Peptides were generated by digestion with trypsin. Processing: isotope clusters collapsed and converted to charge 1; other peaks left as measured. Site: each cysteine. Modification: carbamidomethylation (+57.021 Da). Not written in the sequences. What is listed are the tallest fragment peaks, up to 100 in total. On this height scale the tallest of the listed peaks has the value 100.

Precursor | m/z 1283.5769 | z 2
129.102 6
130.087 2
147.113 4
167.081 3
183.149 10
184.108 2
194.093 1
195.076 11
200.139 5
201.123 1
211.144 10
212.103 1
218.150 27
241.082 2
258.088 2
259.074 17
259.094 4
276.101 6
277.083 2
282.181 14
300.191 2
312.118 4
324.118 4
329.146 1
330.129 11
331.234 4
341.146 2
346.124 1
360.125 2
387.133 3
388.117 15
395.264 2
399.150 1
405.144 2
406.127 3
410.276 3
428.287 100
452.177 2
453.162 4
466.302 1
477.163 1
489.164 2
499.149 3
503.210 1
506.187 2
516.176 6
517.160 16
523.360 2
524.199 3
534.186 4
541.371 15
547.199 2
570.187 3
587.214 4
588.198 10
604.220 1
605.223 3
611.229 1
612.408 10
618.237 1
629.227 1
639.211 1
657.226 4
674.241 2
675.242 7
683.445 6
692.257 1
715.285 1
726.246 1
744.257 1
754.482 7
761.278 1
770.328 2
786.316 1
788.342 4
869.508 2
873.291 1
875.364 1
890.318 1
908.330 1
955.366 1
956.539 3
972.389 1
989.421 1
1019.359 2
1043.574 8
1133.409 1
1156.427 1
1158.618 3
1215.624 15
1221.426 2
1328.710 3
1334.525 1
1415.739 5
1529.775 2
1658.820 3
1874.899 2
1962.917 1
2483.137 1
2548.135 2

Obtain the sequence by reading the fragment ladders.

The precursor's neutral mass is 2565.139 Da, given m/z 1283.5769 and charge 2+.

The y-ion series, read from the C-terminus, with a start of 19.018 (water plus a proton):
y1 147.113: +128.095 = K
y2 218.150: +71.037 = A
y3 331.234: +113.084 = L/I
y4 428.287: +97.053 = P
y5 541.371: +113.084 = L/I
y6 612.408: +71.037 = A
y7 683.445: +71.037 = A
y8 754.482: +71.037 = A
y9 869.508: +115.026 = D
y10 956.539: +87.031 = S
y11 1043.574: +87.035 = S
y13 1215.624: +172.050 = a gap, perhaps D + G
y14 1328.710: +113.086 = L/I
y15 1415.739: +87.029 = S
y16 1529.775: +114.036 = N
y17 1658.820: +129.045 = E
y19 1874.899: +216.079 = a gap, perhaps D + T, or E + S
Last y -> MH+ (whole peptide): 691.25 = an unread stretch

b ladder, starting at 1.007 for a proton, read from the N-terminus:
b2 276.101: +275.094 = a gap, perhaps M(+15.99) + Q
b3 405.144: +129.043 = E
b4 534.186: +129.042 = E
b5 605.223: +71.037 = A
b6 692.257: +87.034 = S
b8 908.330: +216.073 = a gap, perhaps D + T, or E + S

Putting the steps together: [275.094 Da]EEAS[216.073 Da]ENSL[172.050 Da]SSDAAALPLAK. This is not a full sequence. I and L are not distinguished.

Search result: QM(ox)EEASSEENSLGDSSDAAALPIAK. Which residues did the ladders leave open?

275.094 = QM(ox) (calculated 275.094)
216.073 = SE (calculated 216.075)
172.050 = GD (calculated 172.048)
The peptide's calculated mass is 2565.139 Da.

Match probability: 99%
Fragment annotation:
m/z 129.102: y1-H2O
m/z 130.087: y1-NH3
m/z 147.113: y1
m/z 183.149: internal LP-CO
m/z 200.139: y2-H2O
m/z 201.123: y2-NH3
m/z 211.144: internal LP
m/z 212.103: b2-CH4SO
m/z 218.150: y2
m/z 241.082: internal EE-H2O
m/z 258.088: b2-H2O
m/z 259.074: b2-NH3
m/z 259.094: internal EE
m/z 276.101: b2
m/z 277.083: internal M(ox)E
m/z 282.181: internal ALP
m/z 312.118: internal EEA-H2O
m/z 329.146: internal DAAA
m/z 330.129: internal EEA
m/z 331.234: y3
m/z 341.146: b3-CH4SO
m/z 346.124: internal SEE
m/z 387.133: b3-H2O
m/z 388.117: b3-NH3
m/z 395.264: internal ALPI
m/z 405.144: b3
m/z 406.127: internal M(ox)EE
m/z 410.276: y4-H2O
m/z 428.287: y4
m/z 477.163: internal M(ox)EEA
m/z 516.176: b4-H2O
m/z 517.160: b4-NH3
m/z 534.186: b4
m/z 541.371: y5
m/z 587.214: b5-H2O
m/z 588.198: b5-NH3
m/z 605.223: b5
m/z 612.408: y6
m/z 674.241: b6-H2O
m/z 683.445: y7
m/z 692.257: b6
m/z 715.285: b7-CH4SO
m/z 754.482: y8
m/z 761.278: b7-H2O
m/z 869.508: y9
m/z 890.318: b8-H2O
m/z 908.330: b8
m/z 956.539: y10
m/z 1019.359: b9-H2O
m/z 1043.574: y11
m/z 1133.409: b10-H2O
m/z 1215.624: y13
m/z 1221.426: b11-NH3
m/z 1328.710: y14
m/z 1415.739: y15
m/z 1529.775: y16
m/z 1658.820: y17
m/z 1874.899: y19